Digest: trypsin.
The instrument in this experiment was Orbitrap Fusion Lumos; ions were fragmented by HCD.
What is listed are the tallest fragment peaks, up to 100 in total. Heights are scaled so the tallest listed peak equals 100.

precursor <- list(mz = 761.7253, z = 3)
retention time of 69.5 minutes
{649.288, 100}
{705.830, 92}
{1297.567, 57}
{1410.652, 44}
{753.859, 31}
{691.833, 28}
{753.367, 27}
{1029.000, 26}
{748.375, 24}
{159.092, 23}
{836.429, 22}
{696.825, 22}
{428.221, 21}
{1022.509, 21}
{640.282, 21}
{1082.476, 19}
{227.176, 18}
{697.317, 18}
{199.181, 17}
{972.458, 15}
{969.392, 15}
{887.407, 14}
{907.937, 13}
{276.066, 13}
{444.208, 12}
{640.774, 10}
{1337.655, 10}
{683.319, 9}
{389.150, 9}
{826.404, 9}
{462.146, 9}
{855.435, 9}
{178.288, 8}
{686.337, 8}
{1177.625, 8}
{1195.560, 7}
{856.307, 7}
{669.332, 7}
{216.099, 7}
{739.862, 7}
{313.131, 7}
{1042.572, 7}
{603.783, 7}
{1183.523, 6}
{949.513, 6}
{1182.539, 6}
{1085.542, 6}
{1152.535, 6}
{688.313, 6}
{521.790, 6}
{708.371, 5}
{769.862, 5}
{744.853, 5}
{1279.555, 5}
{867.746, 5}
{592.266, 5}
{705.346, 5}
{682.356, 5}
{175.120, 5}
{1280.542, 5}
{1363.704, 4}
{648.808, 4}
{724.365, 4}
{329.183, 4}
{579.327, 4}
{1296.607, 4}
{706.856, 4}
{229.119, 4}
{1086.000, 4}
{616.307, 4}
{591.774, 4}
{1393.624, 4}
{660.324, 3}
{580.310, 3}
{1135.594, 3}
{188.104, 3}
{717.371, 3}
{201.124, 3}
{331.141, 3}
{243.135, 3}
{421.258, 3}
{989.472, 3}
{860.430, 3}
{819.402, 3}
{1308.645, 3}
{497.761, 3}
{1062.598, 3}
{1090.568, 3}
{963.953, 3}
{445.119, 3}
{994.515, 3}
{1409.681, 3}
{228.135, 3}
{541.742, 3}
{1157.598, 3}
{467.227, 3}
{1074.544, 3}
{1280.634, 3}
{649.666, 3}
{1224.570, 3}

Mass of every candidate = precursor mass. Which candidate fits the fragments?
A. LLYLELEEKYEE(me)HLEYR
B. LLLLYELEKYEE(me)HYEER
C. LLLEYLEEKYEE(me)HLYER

Pick C, LLLEYLEEKYEE(me)HLYER.

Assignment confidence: 85%
Ion assignments:
mz,ion
175.120,y1
467.227,y3
580.310,y4
717.371,y5
860.430,y6
989.472,y7
1152.535,y8
1280.634,y9
1409.681,y10
705.346,y10(2+)
769.862,y11(2+)
826.404,y12(2+)
907.937,y13(2+)
972.458,y14(2+)
1029.000,y15(2+)
686.337,y15(3+)
1085.542,y16(2+)
227.176,b2
696.825,y10-17(2+)
963.953,y14-17(2+)
199.181,a2